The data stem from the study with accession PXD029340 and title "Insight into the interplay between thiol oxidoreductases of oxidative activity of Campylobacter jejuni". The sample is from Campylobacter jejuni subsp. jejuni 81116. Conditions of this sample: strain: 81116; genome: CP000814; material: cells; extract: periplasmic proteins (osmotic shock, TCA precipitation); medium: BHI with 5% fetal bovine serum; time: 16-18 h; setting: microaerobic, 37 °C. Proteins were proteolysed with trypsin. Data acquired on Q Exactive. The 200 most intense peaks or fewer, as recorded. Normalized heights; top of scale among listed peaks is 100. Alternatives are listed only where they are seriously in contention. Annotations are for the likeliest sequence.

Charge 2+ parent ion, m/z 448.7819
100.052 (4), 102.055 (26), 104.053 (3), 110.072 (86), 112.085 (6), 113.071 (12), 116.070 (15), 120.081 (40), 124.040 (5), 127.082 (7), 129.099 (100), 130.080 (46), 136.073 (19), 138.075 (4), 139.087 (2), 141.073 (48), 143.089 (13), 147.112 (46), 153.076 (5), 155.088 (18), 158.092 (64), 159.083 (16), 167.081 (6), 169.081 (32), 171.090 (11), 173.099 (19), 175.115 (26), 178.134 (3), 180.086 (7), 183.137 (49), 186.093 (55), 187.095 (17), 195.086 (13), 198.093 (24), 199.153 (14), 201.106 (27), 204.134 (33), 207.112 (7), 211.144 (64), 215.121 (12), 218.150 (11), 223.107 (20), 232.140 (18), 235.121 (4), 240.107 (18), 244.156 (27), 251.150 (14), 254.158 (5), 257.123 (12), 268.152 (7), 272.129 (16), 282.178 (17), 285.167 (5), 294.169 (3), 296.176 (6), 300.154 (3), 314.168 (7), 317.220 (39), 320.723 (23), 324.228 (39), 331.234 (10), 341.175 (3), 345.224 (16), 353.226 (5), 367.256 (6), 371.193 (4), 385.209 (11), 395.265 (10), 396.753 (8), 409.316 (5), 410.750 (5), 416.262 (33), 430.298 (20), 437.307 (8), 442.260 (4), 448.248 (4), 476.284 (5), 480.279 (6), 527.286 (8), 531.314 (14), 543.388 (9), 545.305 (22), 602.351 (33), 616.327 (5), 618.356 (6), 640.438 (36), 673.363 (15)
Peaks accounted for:
147.112 → y1 +K
204.134 → y2 +G
317.220 → y3 +I
430.298 → y4 +I
543.388 → y5 +L
640.438 → y6 +P
320.723 → y6 2+
257.123 → b3 +NAA
158.092 → a2
Leading candidate: NAAPLIIGK (prob. 99%)
Mods: none | Calculated monoisotopic mass: 895.5491 Da | Share of listed intensity explained: 18% | Protein match: Glutamine--fructose-6-phosphate aminotransferase [isomerizing] (glmS, Q9PMT4)